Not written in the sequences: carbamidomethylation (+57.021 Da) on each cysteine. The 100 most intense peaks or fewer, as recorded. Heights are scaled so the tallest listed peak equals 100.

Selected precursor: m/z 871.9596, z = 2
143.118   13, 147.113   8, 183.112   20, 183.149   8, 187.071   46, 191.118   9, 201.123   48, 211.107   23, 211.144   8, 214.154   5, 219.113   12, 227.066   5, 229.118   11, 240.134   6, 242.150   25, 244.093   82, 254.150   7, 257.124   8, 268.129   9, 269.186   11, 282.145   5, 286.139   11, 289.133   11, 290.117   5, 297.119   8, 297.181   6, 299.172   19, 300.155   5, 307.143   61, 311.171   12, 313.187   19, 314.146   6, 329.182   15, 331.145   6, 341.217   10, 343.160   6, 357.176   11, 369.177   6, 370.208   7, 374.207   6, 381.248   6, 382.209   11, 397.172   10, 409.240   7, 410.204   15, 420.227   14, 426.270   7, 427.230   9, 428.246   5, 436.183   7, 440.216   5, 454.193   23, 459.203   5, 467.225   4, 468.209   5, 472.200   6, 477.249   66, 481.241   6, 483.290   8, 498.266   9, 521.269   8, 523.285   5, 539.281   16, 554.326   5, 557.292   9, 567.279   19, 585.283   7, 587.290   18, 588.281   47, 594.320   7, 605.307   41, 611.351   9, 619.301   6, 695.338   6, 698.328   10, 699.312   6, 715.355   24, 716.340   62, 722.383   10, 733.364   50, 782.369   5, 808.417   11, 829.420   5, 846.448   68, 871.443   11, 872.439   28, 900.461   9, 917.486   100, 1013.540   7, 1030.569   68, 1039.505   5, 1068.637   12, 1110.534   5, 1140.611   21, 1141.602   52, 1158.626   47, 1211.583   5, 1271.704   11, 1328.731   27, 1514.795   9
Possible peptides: {"EVGEGIQLAIQQGLCK": "99%"}
Elemental formula: C74H127N21O25S
Calculated monoisotopic mass: 1741.9033 Da
Matched intensity: 73%
Cleavages seen: 14 of 15
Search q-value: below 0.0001
Observed mass: 1741.905 Da
Order not shown by the fragments: E1-V2
Peak identities: y1 147.11, GE internal 187.07, a2 201.12, b2-H2O 211.11, IQ-CO internal 214.15, b2 229.12, IQ internal 242.15, GEG internal 244.09, QQ internal 257.12, b3-H2O 268.13, EGI-H2O internal 282.15, b3 286.14, y2-H2O 289.13, y2-NH3 290.12, GIQ internal 299.17, EGI internal 300.16, y2 307.14, QLA internal 313.19, QQG internal 314.15, GLC internal 331.15, VGEG internal 343.16, GEGI internal 357.18, IQQ internal 370.21, b4-H2O 397.17, y3 420.23, IQLA internal 426.27, IQQG internal 427.23, b5-H2O 454.19, QGLC internal 459.20, b5 472.20, y4 477.25, a6 557.29, b6-H2O 567.28, b6 585.28, y5-NH3 588.28, y5 605.31, b7-H2O 695.34, y6-NH3 716.34, y6 733.36, b8-H2O 808.42, y7-NH3 829.42, y7 846.45, y8-NH3 900.46, y8 917.49, y9-NH3 1013.54, y9 1030.57, y10-NH3 1141.60, y10 1158.63, y11 1271.70, y12 1328.73, y14 1514.80
Looks chimeric with: TGFNLTASGIYTQNEK (2+), giving y5 619.30, y6 782.37, y9 1039.51, y10 1110.53, y11 1211.58

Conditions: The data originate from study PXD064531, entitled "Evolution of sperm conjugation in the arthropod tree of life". The sample: organism: Cuerna striata; material: spermatostyles (pooled from several males); extract: SDS-PAGE gel slice, in-gel tryptic digest; fraction: gel slice 3. Proteins were subjected to digestion with trypsin. Mass spectrometer: Orbitrap Fusion Lumos.